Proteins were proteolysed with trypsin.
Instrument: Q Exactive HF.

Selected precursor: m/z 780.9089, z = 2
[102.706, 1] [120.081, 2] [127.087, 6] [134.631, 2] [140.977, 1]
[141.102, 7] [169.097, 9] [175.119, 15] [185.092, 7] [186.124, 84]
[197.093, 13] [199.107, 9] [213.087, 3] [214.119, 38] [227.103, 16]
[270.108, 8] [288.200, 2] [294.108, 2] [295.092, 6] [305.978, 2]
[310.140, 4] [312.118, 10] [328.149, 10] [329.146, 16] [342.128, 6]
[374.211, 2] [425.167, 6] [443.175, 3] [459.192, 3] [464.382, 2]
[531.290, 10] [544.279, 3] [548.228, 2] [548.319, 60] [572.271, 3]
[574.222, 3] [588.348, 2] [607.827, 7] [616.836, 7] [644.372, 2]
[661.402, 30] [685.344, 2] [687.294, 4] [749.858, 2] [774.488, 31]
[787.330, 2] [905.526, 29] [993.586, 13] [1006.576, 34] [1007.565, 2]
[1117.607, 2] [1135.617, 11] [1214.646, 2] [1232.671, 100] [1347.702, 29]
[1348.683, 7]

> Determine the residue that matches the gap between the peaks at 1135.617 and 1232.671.
Observed difference: 97.054. Matching residue: proline (P). Residue mass: 97.053.

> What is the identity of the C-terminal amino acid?
It is arginine (R).

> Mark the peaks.
- 175.12: y1 +R
- 288.20: y2 +L
- 548.32: y4 +PY
- 661.40: y5 +L
- 774.49: y6 +L
- 905.53: y7 +M
- 1006.58: y8 +T
- 1135.62: y9 +E
- 1232.67: y10 +P
- 616.84: y10++
- 1347.70: y11 +D
- 214.12: b2 +NV
- 329.15: b3 +D
- 787.33: b7
- 531.29: y4-NH3
- 644.37: y5-NH3
- 1117.61: y9-H2O
- 197.09: b2-NH3
- 312.12: b3-NH3
- 186.12: a2
- 185.09: int. DP-CO
- 199.11: int. PE-CO
- 213.09: int. DP
- 227.10: int. PE
- 310.14: int. PET-H2O
- 328.15: int. PET
- 342.13: int. DPE
- 374.21: int. LPY
- 443.18: int. DPET
- 459.19: int. PETM
- 572.27: int. PETML

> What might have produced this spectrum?
NVDPETMLLPYLR (99%)

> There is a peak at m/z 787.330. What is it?
The ion observed at m/z 787.330 is b7. It represents the first 7 residues (NVDPETM), charge 1+.